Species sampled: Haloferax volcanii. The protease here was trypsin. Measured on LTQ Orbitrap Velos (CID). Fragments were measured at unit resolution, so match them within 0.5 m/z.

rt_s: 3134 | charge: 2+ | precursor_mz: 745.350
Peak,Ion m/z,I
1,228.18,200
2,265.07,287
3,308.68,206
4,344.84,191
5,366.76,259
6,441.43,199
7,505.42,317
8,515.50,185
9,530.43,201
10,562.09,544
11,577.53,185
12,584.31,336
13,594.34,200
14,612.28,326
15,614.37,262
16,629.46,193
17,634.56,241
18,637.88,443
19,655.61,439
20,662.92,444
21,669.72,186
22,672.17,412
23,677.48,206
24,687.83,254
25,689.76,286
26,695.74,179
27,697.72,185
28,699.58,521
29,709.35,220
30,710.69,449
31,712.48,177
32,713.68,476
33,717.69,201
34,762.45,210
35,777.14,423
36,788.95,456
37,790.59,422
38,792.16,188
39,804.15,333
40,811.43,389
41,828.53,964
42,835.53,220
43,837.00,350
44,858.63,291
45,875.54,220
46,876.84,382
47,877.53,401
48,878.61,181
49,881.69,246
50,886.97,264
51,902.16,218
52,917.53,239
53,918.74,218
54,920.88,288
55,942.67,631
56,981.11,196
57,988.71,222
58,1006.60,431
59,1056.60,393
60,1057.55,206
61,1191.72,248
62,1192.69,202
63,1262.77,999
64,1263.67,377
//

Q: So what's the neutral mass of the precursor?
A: Subtract 1.00728 from the m/z and multiply the result by 2: 1488.685 Da.

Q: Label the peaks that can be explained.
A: 790.59: y8, 877.53: y9 +S, 1191.72: y11 +WQ, 1262.77: y12 +A, 228.18: b2 +VQ, 828.53: b7, 1056.60: b9 +LD, 672.17: b13++, 878.61: y9 iso1, 1057.55: b9 iso1, 1192.69: y11 iso1, 1263.67: y12 iso1

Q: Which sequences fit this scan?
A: VQAWQSKLDGGDGE
Match probability: 99%

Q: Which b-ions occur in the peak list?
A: b2, b7, b9 and b13.